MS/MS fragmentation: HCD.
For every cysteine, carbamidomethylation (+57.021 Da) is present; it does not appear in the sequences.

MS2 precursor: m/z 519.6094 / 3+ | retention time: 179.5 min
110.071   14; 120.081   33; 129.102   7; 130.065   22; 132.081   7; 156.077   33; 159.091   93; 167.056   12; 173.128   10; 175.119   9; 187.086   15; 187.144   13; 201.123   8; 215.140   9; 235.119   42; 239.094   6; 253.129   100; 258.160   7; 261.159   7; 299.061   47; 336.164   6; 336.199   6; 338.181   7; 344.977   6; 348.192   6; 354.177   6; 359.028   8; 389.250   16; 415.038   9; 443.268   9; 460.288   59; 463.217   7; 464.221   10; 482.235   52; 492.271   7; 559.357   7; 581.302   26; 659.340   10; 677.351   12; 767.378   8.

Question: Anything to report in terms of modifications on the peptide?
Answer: No modifications to list.

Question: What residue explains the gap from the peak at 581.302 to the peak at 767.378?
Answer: The spacing comes out at 186.076. That corresponds to tryptophan (W), residue mass 186.079.

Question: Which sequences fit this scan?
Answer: LTDSLFLWVGATPH
Certainty: 0.99

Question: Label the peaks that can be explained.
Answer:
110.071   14 immonium H; 120.081   33 immonium F; 129.102   7 none; 130.065   22 none; 132.081   7 none; 156.077   33 y1+; 159.091   93 immonium W; 167.056   12 none; 173.128   10 int(SL-CO); 175.119   9 none; 187.086   15 none; 187.144   13 a2+; 201.123   8 int(SL); 215.140   9 b2+; 235.119   42 y2-H2O+; 239.094   6 none; 253.129   100 y2+; 258.160   7 none; 261.159   7 int(LF); 299.061   47 none; 336.164   6 y3-H2O+; 336.199   6 none; 338.181   7 none; 344.977   6 none; 348.192   6 int(SLF); 354.177   6 y3+; 359.028   8 none; 389.250   16 none; 415.038   9 none; 443.268   9 none; 460.288   59 none; 463.217   7 int(DSLF); 464.221   10 y5-H2O+; 482.235   52 y5+; 492.271   7 none; 559.357   7 none; 581.302   26 y6+; 659.340   10 b6-H2O+; 677.351   12 b6+; 767.378   8 y7+.